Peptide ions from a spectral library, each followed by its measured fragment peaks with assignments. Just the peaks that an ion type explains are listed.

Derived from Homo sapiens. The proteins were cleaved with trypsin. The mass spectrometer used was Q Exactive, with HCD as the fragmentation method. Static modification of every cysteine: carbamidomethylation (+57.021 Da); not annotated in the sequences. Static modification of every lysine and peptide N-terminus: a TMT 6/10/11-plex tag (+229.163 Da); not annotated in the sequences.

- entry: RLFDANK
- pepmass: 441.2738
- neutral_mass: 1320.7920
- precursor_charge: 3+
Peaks
120.082 [30.6] = imm(F) | 193.640 [15.1] = b(1)++ | 230.171 [100.0] = whole tag | 323.717 [3.1] = b(3)++ | 376.277 [45.0] = y(1)
381.230 [47.3] = b(4)++ | 473.294 [8.5] = y(2)-NH3 | 473.771 [3.0] = b(6)++ | 482.331 [33.5] = b(2)-NH3 | 490.322 [24.1] = y(2)
561.358 [34.1] = y(3) | 629.401 [17.0] = b(3)-NH3 | 646.426 [3.1] = b(3) | 676.384 [3.9] = y(4) | 744.427 [33.4] = b(4)-NH3
761.456 [4.9] = b(4) | 946.539 [3.3] = b(6)
Conf.: 90%

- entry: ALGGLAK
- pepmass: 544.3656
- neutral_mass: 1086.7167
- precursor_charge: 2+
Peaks
230.170 [100.0] = whole tag | 273.212 [21.5] = a(1) | 299.171 [2.0] = internal-GGLA | 301.207 [40.9] = b(1) | 376.275 [48.2] = y(1)
386.296 [2.7] = a(2) | 414.291 [21.6] = b(2) | 447.313 [25.3] = y(2) | 500.342 [2.7] = a(4) | 528.334 [30.5] = b(4)
535.856 [3.5] = p-NH3++ | 560.398 [9.1] = y(3) | 613.423 [6.9] = a(5) | 641.417 [16.6] = b(5) | 674.439 [22.3] = y(5)
712.457 [13.1] = b(6) | 787.525 [18.3] = y(6)
Conf.: 95%

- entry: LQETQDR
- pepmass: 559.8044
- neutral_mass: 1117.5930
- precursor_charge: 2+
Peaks
158.092 [19.8] = y(1)-NH3 | 175.119 [100.0] = y(1) | 230.114 [9.7] = internal-TQ | 230.170 [90.3] = whole tag | 244.092 [2.5] = internal-QD
258.108 [2.9] = internal-QE | 273.119 [12.3] = y(2)-NH3 | 290.145 [4.6] = y(2) | 315.259 [25.7] = a(1) | 343.254 [43.7] = b(1)
401.178 [3.1] = y(3)-NH3 | 443.317 [3.9] = a(2) | 471.313 [38.3] = b(2) | 502.226 [2.7] = y(4)-NH3 | 519.252 [30.9] = y(4)
572.361 [13.1] = a(3) | 600.355 [42.5] = b(3) | 648.295 [4.5] = y(5) | 673.408 [2.9] = a(4) | 683.391 [11.6] = b(4)-H2O
701.399 [15.4] = b(4) | 759.331 [4.1] = y(6)-NH3 | 776.353 [20.7] = y(6) | 801.469 [5.0] = a(5) | 829.458 [10.2] = b(5)
944.490 [26.3] = b(6)
Conf.: 99%

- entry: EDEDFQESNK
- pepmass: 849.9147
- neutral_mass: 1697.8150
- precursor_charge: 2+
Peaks
230.170 [100.0] = whole tag | 258.107 [3.4] = internal-QE | 331.218 [9.3] = a(1) | 359.213 [8.1] = b(1) | 376.276 [25.3] = y(1)
474.240 [54.4] = b(2) | 490.319 [16.6] = y(2) | 575.286 [7.4] = a(3) | 577.351 [31.5] = y(3) | 603.281 [16.7] = b(3)
706.393 [17.7] = y(4) | 718.308 [94.1] = b(4) | 834.452 [6.6] = y(5) | 837.388 [5.6] = a(5) | 840.908 [9.5] = p-H2O++
841.404 [16.7] = p-NH3++ | 865.376 [9.2] = b(5) | 981.519 [29.1] = y(6) | 993.435 [18.6] = b(6) | 1122.478 [17.5] = b(7)
1225.590 [9.4] = y(8)
Conf.: 99%